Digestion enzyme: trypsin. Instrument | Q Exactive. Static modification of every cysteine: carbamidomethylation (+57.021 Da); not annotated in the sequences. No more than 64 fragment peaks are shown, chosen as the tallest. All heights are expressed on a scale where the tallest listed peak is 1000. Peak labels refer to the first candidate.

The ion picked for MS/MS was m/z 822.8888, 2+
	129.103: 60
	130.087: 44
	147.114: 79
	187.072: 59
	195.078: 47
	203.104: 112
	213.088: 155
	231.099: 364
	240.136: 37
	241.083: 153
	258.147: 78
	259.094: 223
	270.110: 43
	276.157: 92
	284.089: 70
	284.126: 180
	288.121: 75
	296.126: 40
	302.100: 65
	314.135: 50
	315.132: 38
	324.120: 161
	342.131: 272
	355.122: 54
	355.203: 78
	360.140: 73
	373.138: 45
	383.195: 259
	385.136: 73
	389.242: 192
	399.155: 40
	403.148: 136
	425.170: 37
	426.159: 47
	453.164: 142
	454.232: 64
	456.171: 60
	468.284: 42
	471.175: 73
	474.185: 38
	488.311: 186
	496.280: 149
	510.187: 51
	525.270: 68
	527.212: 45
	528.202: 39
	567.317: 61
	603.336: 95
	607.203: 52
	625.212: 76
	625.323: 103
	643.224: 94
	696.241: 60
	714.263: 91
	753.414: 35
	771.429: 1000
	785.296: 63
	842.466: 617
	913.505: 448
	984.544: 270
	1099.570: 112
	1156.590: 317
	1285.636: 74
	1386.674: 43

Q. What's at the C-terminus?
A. K, lysine.

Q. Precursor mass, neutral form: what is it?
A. Result 1643.763 Da; calc: (m/z − 1.00728) × 2.

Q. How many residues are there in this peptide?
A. 16 residues in total.

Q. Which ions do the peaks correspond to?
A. 147.114 (y1 +K), 276.157 (y2 +E), 389.242 (y3 +I), 488.311 (y4 +V), 603.336 (y5 +D), 771.429 (y7 +PA), 842.466 (y8 +A), 913.505 (y9 +A), 984.544 (y10 +A), 1099.570 (y11 +D), 1156.590 (y12 +G), 1285.636 (y13 +E), 1386.674 (y14 +T), 259.094 (b2 +EE), 360.140 (b3 +T), 129.103 (y1-H2O), 130.087 (y1-NH3), 258.147 (y2-H2O), 753.414 (y7-H2O), 241.083 (b2-H2O), 342.131 (b3-H2O), 471.175 (b4-H2O), 528.202 (b5-H2O), 643.224 (b6-H2O), 714.263 (b7-H2O), 785.296 (b8-H2O), 231.099 (a2), 187.072 (internal EG), 240.136 (internal AAP), 270.110 (internal TEG-H2O), 284.089 (internal EGD-H2O), 284.126 (internal PAD), 288.121 (internal TEG), 302.100 (internal EGD), 315.132 (internal GDAA), 373.138 (internal EGDA), 383.195 (internal PADV), 403.148 (internal TEGD), 496.280 (internal PADVI), 625.323 (internal PADVIE)

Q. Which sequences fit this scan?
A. EETEGDAAAPADVIEK
Est. probability: 99%